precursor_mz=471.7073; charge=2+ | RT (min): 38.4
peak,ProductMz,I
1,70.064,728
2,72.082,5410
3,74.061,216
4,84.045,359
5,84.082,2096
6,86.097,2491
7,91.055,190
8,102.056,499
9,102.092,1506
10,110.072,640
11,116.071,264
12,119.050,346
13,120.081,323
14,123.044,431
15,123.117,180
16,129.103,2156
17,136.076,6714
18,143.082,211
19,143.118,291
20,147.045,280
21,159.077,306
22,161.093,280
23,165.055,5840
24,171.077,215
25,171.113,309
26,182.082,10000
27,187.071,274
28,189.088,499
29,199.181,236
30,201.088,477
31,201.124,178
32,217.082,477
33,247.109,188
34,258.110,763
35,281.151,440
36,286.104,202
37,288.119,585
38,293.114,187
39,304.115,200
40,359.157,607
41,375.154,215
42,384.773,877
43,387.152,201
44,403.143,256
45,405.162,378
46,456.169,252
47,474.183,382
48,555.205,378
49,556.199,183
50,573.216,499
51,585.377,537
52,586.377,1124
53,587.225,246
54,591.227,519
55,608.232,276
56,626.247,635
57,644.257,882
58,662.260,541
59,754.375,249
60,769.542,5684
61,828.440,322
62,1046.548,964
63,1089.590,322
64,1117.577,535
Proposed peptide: STDTGEAVY, high, 99%
Modified residues: none
Precursor mass error: +2.4 ppm
Intensity explained: 51%
Bond coverage: 6 of 8
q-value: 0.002
From protein: Tectonic-like complex member MKS1 (MKS1, Q9NXB0)
Position in protein: 7-15
Precursor neutral mass: 941.400 Da
Annotation:
72.082  immonium V
74.061  immonium T
84.045  immonium E-H2O
102.056  immonium E
136.076  immonium Y
143.118  int. AV-CO
159.077  int. TG
161.093  a2
171.077  b2-H2O
171.113  int. AV
182.082  y1
187.071  int. GE
189.088  b2
201.088  int. EA
217.082  int. TD
258.110  int. GEA
281.151  y2
286.104  b3-H2O
288.119  int. TGE
304.115  b3
359.157  int. TGEA
375.154  int. TDTG
387.152  b4-H2O
405.162  b4
573.216  b6-H2O
591.227  b6
644.257  b7-H2O
662.260  b7

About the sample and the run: Sample source (organism): Homo sapiens. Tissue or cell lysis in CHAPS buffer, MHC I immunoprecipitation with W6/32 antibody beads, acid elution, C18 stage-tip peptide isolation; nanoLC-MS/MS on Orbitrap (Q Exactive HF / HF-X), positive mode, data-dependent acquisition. Conditions of this sample: extract: MHC class I immunoprecipitated peptides. No digest: the peptides were measured without adding a protease.